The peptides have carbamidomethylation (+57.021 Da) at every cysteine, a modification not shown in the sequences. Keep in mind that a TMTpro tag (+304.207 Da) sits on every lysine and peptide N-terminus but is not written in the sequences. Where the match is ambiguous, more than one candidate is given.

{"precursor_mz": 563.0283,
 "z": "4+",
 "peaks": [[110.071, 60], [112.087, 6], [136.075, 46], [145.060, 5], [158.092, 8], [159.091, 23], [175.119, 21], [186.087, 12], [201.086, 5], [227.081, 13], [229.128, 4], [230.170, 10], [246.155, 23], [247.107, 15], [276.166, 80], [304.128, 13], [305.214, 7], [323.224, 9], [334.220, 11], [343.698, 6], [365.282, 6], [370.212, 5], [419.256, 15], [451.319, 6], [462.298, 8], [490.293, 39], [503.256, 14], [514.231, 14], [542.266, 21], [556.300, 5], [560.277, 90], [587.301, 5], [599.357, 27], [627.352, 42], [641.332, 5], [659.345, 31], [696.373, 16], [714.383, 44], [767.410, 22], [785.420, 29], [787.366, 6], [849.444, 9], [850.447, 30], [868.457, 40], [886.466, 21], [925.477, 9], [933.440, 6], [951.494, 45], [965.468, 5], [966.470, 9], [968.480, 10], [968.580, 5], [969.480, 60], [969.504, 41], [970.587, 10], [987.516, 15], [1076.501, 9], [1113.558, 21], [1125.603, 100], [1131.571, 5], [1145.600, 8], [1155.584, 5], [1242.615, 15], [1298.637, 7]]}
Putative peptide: NAHSATTWS[-18.0106]GQYVGGAEAR
Certainty: weak
Close rivals: NAHSAT[-18.0106]TWSGQYVGGAEAR [very weak]; NAHSATT[-18.0106]WSGQYVGGAEAR [very weak]
The fragments leave the site open.
Protein match: Streptavidin (P22629)
Species: Streptomyces avidinii
Peaks accounted for (first sequence):
560.277	y6
110.071	imm(H)
136.075	imm(Y)
714.383	b4
627.352	b3
969.504	b7-H2O
868.457	b6-H2O
490.293	b2
659.345	y7
785.420	b5
599.357	a3
246.155	y2
159.091	imm(W)
767.410	b5-H2O
542.266	y6-H2O
175.119	y1
886.466	b6
696.373	b4-H2O
419.256	b1
1242.615	b9
987.516	b7
503.256	y5
186.087	internal-GQ
1076.501	y11
462.298	a2
158.092	y1-NH3
305.214	whole tag
933.440	y9-NH3
787.366	b12-NH3^2
112.087	imm(R-NH3)
1155.584	b8-H2O
587.301	b8^2
641.332	y7-H2O
201.086	internal-AE
229.128	y2-NH3

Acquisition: The sample is from Rattus norvegicus. Experimental condition: material: primary neurons. Digest: trypsin. Acquired on Orbitrap Exploris 480. Where isotope peaks gave a fragment's charge, it was converted to its singly charged m/z.